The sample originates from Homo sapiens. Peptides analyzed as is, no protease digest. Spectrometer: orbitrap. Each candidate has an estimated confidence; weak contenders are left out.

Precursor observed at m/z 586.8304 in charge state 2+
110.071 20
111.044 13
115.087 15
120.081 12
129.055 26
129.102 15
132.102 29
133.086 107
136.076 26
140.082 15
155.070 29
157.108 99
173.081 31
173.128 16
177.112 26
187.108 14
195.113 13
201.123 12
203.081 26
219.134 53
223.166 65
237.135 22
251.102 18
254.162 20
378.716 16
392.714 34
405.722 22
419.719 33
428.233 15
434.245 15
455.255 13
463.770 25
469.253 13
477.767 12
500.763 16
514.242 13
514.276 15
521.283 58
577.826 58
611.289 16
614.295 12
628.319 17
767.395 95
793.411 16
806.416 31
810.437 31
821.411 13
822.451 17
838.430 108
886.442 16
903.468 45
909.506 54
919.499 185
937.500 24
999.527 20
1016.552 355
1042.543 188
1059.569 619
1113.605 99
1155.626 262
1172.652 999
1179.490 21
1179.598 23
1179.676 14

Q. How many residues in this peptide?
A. Length: 10 residues.

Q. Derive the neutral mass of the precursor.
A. The expression (m/z − 1.00728) × 2 evaluates to 1171.646 Da.

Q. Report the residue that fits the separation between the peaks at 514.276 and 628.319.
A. The match is asparagine (N): gap 114.043, residue mass 114.043.

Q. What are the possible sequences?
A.
* RPPYNRAVSL (99%)

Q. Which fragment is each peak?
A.
y1 132.102
immonium Y 136.076
y2-H2O 201.123
y2 219.134
b2-NH3 237.135
b2 254.162
b6++ 392.714
b7-NH3++ 419.719
b7++ 428.233
b8-NH3++ 469.253
b8++ 477.767
b4 514.276
b9++ 521.283
precursor-H2O++ 577.826
b5-NH3 611.289
b5 628.319
b6-NH3 767.395
y7 822.451
b7-NH3 838.430
y8 919.499
b8-NH3 937.500
y9-NH3 999.527
y9 1016.552
precursor 1172.652

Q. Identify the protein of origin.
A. Nuclear receptor coactivator 3 (NCOA3, Q9Y6Q9), residues 849 to 858.

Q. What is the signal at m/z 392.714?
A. m/z 392.714: b6++, the first 6 residues (RPPYNR), charge 2+.

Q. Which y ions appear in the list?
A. y1, y2, y7, y8 and y9.

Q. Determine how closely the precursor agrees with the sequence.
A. Calc. m/z 586.8304, error 0.0 ppm.